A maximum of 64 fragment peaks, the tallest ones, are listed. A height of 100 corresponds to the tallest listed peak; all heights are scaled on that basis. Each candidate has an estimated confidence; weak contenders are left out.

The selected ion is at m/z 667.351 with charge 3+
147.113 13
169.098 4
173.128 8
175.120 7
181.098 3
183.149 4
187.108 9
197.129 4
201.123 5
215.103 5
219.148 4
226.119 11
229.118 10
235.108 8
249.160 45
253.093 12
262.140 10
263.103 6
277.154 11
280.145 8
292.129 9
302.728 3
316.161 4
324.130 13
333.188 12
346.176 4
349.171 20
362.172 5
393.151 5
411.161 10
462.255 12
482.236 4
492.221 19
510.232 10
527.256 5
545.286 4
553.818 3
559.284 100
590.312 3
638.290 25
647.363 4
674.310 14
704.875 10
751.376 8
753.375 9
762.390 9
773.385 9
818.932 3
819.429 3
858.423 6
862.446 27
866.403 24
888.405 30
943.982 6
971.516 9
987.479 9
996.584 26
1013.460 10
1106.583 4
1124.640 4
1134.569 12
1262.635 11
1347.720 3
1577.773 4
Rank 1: LYSIDDRTGLIYQISDK
Estimated confidence: 0.99
PTMs: none
Calculated monoisotopic mass: 1999.0262 Da
Backbone bonds with an ion: 13 of 16
Organism: Caenorhabditis elegans
Residues whose order the peaks leave open: R7-L10
Peak identities: y1 147.113; y2 262.140; y3 349.171; y4 462.255; y5 590.312; y6 753.375; y11(2+) 647.363; y12(2+) 704.875; y13(2+) 762.390; y14(2+) 818.932; y15(2+) 862.446; y16(2+) 943.982; b2 277.154; b10 1134.569; b3-H2O 346.176; b10-NH3(2+) 559.284; a2 249.160; a10 1106.583; int(SI-CO) 173.128; int(SI) 201.123; int(ID) 229.118; int(YQ) 292.129; y14(2+)+i 819.429

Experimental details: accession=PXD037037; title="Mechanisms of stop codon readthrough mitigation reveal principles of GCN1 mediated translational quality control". Organisms in this study: Caenorhabditis elegans and Homo sapiens. Peptides were generated by digestion with trypsin. Instrument: Q Exactive HF, HCD.